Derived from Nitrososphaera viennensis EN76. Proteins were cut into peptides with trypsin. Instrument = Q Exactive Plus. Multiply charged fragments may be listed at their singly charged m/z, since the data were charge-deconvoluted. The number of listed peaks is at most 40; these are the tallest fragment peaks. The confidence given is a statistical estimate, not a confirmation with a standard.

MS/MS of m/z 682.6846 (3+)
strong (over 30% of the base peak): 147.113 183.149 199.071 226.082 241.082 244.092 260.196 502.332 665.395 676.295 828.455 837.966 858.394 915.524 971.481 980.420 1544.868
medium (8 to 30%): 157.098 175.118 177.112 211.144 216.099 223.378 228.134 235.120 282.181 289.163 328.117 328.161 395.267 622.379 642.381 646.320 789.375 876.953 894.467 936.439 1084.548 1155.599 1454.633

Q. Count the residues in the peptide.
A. Length: 17 residues.

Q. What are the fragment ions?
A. 147.113 = y1 +K, 260.196 = y2 +L, 502.332 = y4 +EL, 665.395 = y5 +Y, 915.524 = y7 +HI, 622.379 = y10^2+ +SLK, 1544.868 = y13 +SDV, 894.467 = y15^2+ +NE, 828.455 = y14-18^2+, 241.082 = b2-18

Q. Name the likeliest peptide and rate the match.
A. [+42.0106]-SENESDVSLKHIYELLK
Conf.: 0.99

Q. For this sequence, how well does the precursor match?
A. Referenced to the computed m/z of 682.6845, the error is +0.1 ppm.

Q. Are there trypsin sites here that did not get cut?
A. The count is 1, after K10.